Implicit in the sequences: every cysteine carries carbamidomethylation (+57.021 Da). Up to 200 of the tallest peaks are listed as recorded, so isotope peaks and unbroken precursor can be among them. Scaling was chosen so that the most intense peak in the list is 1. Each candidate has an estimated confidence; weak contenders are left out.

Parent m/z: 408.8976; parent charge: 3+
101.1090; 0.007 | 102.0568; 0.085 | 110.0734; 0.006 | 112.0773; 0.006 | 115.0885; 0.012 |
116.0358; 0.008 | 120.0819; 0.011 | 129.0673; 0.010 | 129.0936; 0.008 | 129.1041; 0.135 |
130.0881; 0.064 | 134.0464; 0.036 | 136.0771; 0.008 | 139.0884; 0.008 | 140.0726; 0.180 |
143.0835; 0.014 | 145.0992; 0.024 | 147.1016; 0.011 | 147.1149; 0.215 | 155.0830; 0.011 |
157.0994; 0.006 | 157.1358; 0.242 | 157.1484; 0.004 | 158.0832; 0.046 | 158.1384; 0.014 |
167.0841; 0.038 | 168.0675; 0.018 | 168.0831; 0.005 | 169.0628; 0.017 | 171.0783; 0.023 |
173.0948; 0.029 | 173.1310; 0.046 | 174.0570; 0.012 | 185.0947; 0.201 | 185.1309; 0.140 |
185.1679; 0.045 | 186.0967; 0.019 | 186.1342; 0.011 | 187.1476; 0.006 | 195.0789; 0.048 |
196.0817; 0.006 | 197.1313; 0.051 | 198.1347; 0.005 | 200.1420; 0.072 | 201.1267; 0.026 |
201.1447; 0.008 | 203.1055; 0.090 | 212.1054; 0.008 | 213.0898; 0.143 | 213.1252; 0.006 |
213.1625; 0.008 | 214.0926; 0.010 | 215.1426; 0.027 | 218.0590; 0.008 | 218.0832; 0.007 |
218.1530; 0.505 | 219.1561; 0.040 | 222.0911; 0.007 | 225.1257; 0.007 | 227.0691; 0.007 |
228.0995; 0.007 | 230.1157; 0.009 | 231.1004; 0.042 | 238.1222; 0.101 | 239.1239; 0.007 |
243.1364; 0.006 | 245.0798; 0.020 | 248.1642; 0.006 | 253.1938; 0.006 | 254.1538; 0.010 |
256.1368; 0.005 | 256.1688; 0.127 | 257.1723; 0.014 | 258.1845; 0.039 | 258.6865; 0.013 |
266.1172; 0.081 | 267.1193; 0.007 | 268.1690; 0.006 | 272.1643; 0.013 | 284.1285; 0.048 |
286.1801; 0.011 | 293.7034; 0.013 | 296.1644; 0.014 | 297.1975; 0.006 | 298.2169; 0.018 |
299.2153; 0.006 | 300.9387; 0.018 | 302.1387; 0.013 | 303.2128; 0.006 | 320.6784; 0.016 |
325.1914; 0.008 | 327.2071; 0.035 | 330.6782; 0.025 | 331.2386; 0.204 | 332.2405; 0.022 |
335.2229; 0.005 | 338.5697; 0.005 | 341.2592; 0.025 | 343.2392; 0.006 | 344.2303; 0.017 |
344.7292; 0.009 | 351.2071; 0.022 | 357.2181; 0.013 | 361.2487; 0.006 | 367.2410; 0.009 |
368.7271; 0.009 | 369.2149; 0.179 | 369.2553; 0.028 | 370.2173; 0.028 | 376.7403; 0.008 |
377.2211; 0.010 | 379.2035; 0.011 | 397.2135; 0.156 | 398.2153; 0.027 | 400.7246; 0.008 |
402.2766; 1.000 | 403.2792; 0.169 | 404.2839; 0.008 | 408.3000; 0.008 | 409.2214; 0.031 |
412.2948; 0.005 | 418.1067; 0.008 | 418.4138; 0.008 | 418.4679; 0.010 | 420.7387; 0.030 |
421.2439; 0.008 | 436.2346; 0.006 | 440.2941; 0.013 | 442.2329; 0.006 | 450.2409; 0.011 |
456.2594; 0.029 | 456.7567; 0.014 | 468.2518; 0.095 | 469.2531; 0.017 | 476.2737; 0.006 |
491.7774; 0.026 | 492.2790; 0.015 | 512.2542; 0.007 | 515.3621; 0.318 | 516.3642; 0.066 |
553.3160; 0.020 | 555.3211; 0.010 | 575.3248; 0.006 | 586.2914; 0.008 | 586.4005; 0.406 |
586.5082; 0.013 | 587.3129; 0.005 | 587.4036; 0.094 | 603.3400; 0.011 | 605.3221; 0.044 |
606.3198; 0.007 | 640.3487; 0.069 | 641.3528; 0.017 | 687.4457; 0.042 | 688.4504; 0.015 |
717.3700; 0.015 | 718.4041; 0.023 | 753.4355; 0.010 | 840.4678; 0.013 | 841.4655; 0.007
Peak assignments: 101.1090 = immonium K, 102.0568 = a1, 129.1041 = y1-H2O, 130.0881 = y1-NH3, 136.0771 = immonium Y, 147.1149 = y1, 215.1426 = a2, 225.1257 = b2-H2O, 243.1364 = b2, 286.1801 = a3, 296.1644 = b3-H2O, 320.6784 = y5^2, 377.2211 = y6^2, 420.7387 = y7^2, 421.2439 = y7^2 13C, 456.2594 = y8^2, 456.7567 = y8^2 13C, 491.7774 = y9^2, 492.2790 = y9^2 13C, 553.3160 = y4, 640.3487 = y5, 641.3528 = y5 13C, 753.4355 = y6, 840.4678 = y7, 841.4655 = y7 13C
Peptide: ELAASISSYRK (confidence 90%)
Mods: none; Precursor mass error: +16.3 ppm; Intensity explained: 12%; Protein: DNA topoisomerase 4 subunit A (parC, A0AAW9JUK9); Position in protein: 444-454; Precursor neutral mass: 1223.671 Da; Order taken from the database: E1-L2, S8-R10

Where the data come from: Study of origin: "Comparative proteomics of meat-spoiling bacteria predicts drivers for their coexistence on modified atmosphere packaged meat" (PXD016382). Enzymatic digestion was performed using trypsin. Fragment spectra were generated by HCD and measured on Q Exactive HF-X.